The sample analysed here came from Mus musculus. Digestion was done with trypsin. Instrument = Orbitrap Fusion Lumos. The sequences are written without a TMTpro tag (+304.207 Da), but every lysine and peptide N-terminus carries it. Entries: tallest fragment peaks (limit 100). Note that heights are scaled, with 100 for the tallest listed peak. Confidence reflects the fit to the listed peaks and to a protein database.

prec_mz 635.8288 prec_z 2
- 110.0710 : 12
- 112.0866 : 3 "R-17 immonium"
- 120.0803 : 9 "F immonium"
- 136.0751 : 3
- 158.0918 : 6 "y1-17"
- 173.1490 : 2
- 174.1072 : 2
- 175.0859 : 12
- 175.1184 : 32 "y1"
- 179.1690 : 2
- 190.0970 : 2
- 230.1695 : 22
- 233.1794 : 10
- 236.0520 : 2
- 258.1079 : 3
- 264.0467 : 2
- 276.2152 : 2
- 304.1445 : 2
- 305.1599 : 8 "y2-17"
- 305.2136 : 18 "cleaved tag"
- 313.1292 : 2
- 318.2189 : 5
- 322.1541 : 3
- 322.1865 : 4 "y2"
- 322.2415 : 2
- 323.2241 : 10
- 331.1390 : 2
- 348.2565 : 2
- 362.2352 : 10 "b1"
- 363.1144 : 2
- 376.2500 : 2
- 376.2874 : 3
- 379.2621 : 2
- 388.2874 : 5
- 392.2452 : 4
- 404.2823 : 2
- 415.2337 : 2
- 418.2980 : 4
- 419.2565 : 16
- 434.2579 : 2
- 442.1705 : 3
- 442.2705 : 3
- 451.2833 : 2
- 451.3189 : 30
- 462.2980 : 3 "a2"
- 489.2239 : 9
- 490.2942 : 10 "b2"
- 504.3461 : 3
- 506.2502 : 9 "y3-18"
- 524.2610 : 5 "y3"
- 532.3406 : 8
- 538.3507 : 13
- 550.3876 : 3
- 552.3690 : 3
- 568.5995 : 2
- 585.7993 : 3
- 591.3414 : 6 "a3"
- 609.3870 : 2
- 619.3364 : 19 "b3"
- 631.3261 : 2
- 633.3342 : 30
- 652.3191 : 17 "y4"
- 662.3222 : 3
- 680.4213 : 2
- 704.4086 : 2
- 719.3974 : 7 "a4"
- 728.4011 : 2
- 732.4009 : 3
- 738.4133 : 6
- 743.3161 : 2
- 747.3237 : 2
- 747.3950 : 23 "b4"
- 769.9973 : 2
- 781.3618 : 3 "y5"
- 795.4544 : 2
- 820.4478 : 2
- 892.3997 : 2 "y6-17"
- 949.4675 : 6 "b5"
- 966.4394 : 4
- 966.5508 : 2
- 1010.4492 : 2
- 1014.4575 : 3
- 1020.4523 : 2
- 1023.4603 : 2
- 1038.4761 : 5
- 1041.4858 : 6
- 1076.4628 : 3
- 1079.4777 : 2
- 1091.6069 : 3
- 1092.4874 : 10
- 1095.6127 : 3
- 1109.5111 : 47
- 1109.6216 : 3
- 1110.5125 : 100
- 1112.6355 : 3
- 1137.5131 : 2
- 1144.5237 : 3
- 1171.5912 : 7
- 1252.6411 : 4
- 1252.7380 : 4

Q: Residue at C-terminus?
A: R, that is, arginine.

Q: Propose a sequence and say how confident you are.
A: GQEQW(ox)FR
Reliability: 90%
Not ruled out: -

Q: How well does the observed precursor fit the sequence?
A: That is an error of +0.3 ppm, since the calculated m/z is 635.8286.

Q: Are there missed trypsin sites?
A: Missed cleavages: none.

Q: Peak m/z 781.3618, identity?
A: Assignment for m/z 781.3618: y5, i.e. the last 5 residues (EQWFR), charge 1+.